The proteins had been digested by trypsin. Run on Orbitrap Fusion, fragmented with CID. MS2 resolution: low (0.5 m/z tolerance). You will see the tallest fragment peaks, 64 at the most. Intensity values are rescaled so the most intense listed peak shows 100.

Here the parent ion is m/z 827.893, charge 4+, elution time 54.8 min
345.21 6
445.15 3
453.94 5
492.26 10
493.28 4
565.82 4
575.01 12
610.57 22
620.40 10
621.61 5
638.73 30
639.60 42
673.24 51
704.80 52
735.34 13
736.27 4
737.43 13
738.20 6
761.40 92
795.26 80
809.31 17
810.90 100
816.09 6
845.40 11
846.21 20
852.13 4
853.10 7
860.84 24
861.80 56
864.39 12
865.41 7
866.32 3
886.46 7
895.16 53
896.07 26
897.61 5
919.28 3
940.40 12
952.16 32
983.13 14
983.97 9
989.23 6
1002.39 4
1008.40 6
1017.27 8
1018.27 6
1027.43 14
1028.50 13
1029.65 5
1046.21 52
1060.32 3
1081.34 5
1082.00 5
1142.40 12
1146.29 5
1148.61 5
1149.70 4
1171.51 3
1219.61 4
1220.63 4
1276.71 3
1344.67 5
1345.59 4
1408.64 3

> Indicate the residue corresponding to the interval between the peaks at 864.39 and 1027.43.
The residue matching the gap of 163.04 is tyrosine (Y), residue mass 163.06.

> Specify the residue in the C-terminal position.
Arginine, symbol R.

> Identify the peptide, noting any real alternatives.
- (+229.16)-TFSDEPLEAGMIVTDEPGYYEDGAFGIR 0.99

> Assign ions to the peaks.
345.21: y3, 492.26: y4, 493.28: y4 13C, 575.01: b8++, 610.57: b9++, 620.40: y6, 638.73: b10++, 673.24: y12++, 735.34: y7, 736.27: y7 13C, 737.43: y13++, 795.26: y14++, 809.31: b5, 845.40: y15++, 860.84: b14++, 864.39: y8, 865.41: y8 13C, 895.16: y16++, 983.13: b16++, 1017.27: y18++, 1027.43: y9, 1148.61: b8, 1149.70: b8 13C, 1219.61: b9, 1220.63: b9 13C, 1276.71: b10, 1344.67: y12, 1345.59: y12 13C

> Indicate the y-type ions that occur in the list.
y3, y4, y6, y7, y8, y9, y12, y13, y14, y15, y16 and y18.